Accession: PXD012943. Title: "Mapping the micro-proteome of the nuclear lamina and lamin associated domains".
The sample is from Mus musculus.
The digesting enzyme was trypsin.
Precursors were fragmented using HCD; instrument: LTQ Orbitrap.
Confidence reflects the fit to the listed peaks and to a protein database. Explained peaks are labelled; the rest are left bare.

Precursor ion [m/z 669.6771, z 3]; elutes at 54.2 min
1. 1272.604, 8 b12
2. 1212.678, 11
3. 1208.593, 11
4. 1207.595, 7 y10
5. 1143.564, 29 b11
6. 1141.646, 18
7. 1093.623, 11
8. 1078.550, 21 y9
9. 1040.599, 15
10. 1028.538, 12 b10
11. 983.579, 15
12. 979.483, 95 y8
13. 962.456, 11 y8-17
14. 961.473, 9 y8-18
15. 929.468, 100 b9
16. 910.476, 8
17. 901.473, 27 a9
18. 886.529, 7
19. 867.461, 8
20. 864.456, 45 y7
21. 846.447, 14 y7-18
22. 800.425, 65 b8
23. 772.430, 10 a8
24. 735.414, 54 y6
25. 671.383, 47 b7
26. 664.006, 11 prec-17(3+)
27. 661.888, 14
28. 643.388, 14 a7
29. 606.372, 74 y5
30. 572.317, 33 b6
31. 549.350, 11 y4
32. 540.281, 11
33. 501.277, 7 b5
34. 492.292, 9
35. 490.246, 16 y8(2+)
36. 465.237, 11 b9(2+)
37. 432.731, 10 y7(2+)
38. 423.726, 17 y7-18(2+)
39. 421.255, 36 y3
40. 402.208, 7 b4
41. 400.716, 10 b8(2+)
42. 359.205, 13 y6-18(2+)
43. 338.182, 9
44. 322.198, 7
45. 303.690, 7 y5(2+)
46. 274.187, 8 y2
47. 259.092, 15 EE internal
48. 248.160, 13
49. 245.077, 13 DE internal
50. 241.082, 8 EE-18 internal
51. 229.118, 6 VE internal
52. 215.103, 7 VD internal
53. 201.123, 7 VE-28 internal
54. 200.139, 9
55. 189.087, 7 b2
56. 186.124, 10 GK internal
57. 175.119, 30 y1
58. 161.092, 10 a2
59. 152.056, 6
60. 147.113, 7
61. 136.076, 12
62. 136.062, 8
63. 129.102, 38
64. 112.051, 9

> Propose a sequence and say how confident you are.
TSGRVAVEEVDEEGKFVR (high, 99%)

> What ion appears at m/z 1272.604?
The ion b12 accounts for m/z 1272.604: the first 12 residues (TSGRVAVEEVDE), charge 1+.

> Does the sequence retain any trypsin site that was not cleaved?
2, C-terminal to R4 and K15.

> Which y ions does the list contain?
y1, y2, y3, y4, y5, y6, y7, y8, y9 and y10.

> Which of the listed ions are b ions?
b2, b4, b5, b6, b7, b8, b9, b10, b11 and b12.